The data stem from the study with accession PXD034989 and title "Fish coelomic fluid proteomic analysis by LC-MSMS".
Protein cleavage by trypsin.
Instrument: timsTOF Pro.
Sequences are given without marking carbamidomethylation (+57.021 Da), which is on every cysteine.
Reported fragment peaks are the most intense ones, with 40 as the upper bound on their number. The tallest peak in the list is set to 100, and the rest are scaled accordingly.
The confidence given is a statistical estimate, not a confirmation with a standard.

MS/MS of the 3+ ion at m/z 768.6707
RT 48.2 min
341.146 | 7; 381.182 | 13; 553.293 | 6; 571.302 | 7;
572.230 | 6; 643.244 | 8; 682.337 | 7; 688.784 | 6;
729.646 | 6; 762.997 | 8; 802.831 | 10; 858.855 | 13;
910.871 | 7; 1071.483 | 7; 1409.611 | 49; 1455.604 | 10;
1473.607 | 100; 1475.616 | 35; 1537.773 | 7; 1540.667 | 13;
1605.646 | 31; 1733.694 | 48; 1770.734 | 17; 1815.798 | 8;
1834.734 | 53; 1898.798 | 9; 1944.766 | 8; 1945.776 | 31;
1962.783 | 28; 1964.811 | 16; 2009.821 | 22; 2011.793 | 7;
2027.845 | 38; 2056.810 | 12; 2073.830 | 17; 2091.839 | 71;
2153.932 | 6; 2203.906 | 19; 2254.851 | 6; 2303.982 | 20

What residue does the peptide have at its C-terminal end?
K, lysine.

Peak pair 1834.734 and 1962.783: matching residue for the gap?
Delta = 128.049; match: glutamine (Q) (residue mass 128.059).

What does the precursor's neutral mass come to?
2302.990 Da; that is (m/z − 1.00728) times 3.

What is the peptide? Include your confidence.
VLEQTEMPSFHAQYM[Oxidation]DSM[Oxidation]K (very high, 99%)

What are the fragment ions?
381.182  y3
553.293  b5-H2O
571.302  b5
643.244  y5
682.337  b6-H2O
688.784  y11^2
762.997  parent-NH3^3
802.831  y13^2
1409.611  y12-CH4SO
1455.604  y12-H2O
1473.607  y12
1733.694  y14
1770.734  y15-CH4SO
1834.734  y15
1898.798  y16-CH4SO
1944.766  y16-H2O
1945.776  y16-NH3
1962.783  y16
2027.845  y17-CH4SO
2073.830  y17-H2O
2091.839  y17
2303.982  parent

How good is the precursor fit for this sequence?
The calculated value is m/z 768.6709, and the resulting error is -0.2 ppm.